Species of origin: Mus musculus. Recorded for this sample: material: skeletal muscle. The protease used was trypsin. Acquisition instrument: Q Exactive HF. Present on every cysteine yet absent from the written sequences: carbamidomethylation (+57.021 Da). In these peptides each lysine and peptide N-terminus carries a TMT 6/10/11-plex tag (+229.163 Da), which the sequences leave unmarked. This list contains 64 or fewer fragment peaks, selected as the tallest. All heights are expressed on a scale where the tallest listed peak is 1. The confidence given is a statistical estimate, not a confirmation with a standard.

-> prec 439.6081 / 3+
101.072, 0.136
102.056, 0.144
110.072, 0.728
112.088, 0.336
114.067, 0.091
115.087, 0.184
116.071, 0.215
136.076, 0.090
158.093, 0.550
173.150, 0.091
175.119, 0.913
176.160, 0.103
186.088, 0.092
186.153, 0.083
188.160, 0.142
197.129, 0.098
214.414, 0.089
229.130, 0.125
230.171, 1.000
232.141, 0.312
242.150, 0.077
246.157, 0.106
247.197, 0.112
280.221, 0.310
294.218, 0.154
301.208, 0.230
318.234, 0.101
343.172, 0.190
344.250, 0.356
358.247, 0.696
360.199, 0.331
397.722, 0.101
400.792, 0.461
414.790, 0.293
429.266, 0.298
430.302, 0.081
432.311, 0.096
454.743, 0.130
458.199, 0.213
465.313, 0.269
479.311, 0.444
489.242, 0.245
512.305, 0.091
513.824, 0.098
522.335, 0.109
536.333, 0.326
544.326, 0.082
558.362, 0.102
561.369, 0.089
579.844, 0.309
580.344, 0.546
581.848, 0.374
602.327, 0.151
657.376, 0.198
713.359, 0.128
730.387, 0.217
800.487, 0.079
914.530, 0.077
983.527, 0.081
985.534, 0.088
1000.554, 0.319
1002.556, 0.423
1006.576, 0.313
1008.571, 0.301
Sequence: KQIENAR
Estimated probability: 99%
Alternative assignments: none
Modifications: only the fixed ones | Bond coverage: 6 of 6 | Precursor neutral mass: 1315.802 Da
Fragment ions:
| m/z | ion |
|---|---|
| 175.12 | y1 |
| 246.16 | y2 |
| 360.20 | y3 |
| 489.24 | y4 |
| 602.33 | y5 |
| 730.39 | y6 |
| 294.22 | b1++ |
| 358.25 | b2++ |
| 414.79 | b3++ |
| 479.31 | b4++ |
| 536.33 | b5++ |
| 158.09 | y1-NH3 |
| 229.13 | y2-NH3 |
| 343.17 | y3-NH3 |
| 713.36 | y6-NH3 |
| 101.07 | Q immonium |
| 102.06 | E immonium |
| 112.09 | R-NH3 immonium |
| 230.17 | intact tag |